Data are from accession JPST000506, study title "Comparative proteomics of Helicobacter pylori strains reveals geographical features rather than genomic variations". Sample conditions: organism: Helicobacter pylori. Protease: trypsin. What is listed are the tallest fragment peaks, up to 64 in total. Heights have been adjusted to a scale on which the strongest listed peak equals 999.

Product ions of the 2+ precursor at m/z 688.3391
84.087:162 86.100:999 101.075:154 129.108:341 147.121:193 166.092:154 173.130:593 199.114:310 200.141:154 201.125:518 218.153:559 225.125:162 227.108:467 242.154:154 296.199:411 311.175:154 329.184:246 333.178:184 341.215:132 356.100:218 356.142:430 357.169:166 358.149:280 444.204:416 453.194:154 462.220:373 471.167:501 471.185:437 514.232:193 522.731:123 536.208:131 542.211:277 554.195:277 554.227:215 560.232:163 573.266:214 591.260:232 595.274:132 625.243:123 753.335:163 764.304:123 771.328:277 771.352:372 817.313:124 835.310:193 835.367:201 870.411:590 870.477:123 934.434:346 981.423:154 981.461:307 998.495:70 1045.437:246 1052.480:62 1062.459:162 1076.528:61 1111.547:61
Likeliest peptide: LSIQVM[+15.9949]PEEDAK (confidence 99%)
Modifications: oxidation on M6; Explained intensity: 36%; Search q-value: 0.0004; From protein: Catalase (katA, P77872); Residues: 260-271; Measured neutral mass: 1374.664 Da; Order taken from the database: L1-S2, V5-P7, A11-K12
Annotated peaks: 173.13 (a2) | 200.14 (y2-H2O) | 201.13 (b2) | 218.15 (y2) | 296.20 (b3-H2O) | 311.18 (internal-SIQ-H2O) | 329.18 (internal-SIQ) | 333.18 (y3) | 444.20 (y4-H2O) | 462.22 (y4) | 522.73 (y9-H2O++) | 542.21 (internal-PEEDA) | 591.26 (y5) | 771.35 (y7-CH4SO) | 934.43 (y8) | 1045.44 (y9-NH3) | 1062.46 (y9)